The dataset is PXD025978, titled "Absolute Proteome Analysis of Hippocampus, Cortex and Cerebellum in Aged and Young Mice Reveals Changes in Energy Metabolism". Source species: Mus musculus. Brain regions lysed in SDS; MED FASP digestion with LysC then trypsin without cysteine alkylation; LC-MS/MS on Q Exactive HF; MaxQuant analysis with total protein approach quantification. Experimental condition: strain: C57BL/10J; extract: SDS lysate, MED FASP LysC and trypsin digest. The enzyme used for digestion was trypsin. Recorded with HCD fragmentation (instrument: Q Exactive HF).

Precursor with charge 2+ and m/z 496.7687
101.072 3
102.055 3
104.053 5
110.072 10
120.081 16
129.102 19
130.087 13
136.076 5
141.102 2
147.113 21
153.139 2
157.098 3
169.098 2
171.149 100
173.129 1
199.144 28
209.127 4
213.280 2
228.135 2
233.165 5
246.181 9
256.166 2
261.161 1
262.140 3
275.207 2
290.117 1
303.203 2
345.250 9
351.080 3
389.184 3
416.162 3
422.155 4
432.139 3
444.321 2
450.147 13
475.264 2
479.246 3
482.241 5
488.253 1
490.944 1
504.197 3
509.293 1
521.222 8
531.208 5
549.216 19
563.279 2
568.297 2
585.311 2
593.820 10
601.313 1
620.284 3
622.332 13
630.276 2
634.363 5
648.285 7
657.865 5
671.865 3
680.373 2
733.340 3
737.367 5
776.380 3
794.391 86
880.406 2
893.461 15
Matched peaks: 147.113 is y1+, 246.181 is y2+, 345.250 is y3+, 444.321 is y4+, 634.363 is y6+, 737.367 is y7+, 794.391 is y8+, 893.461 is y9+, 199.144 is b2+, 256.166 is b3+, 549.216 is b6+, 648.285 is b7+, 129.102 is y1-H2O+, 130.087 is y1-NH3+, 776.380 is y8-H2O+, 389.184 is y8-NH3++, 531.208 is b6-H2O+, 630.276 is b7-H2O+, 171.149 is a2+, 521.222 is a6+, 488.253 is prec-NH3++, 157.098 is internal-VG, 290.117 is internal-SCV, 351.080 is internal-GCSC
Best candidate: VVGCSCVVVK, 0.99
Modified residues: none
Molecular formula: C42H77N11O12S2
Intensity explained: 70%
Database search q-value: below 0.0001
Protein: Small ribosomal subunit protein eS12 (Rps12, P63323)
Organism: Mus musculus
Neutral mass: 991.523 Da